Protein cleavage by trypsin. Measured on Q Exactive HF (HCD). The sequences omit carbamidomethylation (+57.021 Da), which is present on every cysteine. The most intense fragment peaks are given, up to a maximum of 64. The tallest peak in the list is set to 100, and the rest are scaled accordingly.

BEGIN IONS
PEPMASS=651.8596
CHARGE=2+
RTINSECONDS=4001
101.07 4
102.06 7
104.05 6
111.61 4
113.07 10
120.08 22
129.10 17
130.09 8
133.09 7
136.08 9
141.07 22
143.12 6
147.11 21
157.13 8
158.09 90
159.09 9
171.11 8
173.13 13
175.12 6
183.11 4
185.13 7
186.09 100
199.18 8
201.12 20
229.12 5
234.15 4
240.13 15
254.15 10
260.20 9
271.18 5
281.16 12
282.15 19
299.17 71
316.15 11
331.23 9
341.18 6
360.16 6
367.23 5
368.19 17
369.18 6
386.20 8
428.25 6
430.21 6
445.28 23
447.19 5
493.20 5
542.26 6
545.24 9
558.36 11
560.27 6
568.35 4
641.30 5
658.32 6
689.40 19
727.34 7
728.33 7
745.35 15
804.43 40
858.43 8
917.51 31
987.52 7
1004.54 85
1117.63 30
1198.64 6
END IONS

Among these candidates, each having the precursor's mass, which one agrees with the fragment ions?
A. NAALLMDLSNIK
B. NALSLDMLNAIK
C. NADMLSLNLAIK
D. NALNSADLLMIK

NALSLDMLNAIK, listed as B.

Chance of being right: 99%
Peak labels:
147.11  y1
260.20  y2
331.23  y3
445.28  y4
558.36  y5
689.40  y6
804.43  y7
917.51  y8
1004.54  y9
1117.63  y10
186.09  b2
299.17  b3
386.20  b4
745.35  b7
858.43  b8
129.10  y1-H2O
130.09  y1-NH3
428.25  y4-NH3
987.52  y9-NH3
281.16  b3-H2O
282.15  b3-NH3
368.19  b4-H2O
369.18  b4-NH3
727.34  b7-H2O
728.33  b7-NH3
158.09  a2
271.18  a3
157.13  int AL-CO
173.13  int LS-CO
183.11  int LS-H2O
185.13  int AL
201.12  int LS
229.12  int LD
316.15  int SLD
360.16  int LDM
430.21  int MLNA
447.19  int SLDM
104.05  immonium M